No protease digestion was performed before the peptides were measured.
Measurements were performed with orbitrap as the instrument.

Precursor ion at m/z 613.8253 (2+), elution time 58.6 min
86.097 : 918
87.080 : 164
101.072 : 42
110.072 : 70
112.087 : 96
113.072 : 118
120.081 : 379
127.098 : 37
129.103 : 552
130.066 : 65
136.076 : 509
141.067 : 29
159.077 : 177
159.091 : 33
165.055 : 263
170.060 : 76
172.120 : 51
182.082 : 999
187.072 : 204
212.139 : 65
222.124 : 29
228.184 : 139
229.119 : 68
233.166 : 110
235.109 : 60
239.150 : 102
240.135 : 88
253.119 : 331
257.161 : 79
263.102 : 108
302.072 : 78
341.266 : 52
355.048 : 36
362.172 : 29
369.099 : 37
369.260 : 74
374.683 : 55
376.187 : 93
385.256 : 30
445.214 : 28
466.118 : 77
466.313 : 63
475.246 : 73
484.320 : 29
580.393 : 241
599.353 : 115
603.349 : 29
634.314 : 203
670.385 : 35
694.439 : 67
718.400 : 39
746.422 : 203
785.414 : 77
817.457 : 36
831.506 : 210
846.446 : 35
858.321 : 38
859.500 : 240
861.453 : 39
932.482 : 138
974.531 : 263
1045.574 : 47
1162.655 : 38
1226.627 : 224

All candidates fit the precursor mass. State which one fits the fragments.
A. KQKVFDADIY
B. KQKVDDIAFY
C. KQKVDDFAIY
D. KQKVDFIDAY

Option D: KQKVDFIDAY. b and y ion matches: 8 for A, 6 for B, 8 for C and 10 for D.

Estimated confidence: confident, 99%
Explained peaks: 182.08 is y_1, 86.10 is Imm-L/I, 136.08 is Imm-Y, 120.08 is Imm-F, 253.12 is y_2, 974.53 is b_8, 859.50 is b_7, 831.51 is a_7, 187.07 is internal DA, 746.42 is b_6, 159.08 is internal DA-CO, 599.35 is b_5, 263.10 is internal DF, 239.15 is b_2-H2O, 376.19 is internal DFI, 240.14 is b_2-NH3, 257.16 is b_2, 229.12 is internal ID, 466.31 is b_4-H2O, 235.11 is y_2-H2O, 1045.57 is b_9, 101.07 is Imm-Q, 385.26 is b_3, 362.17 is internal VDF, 484.32 is b_4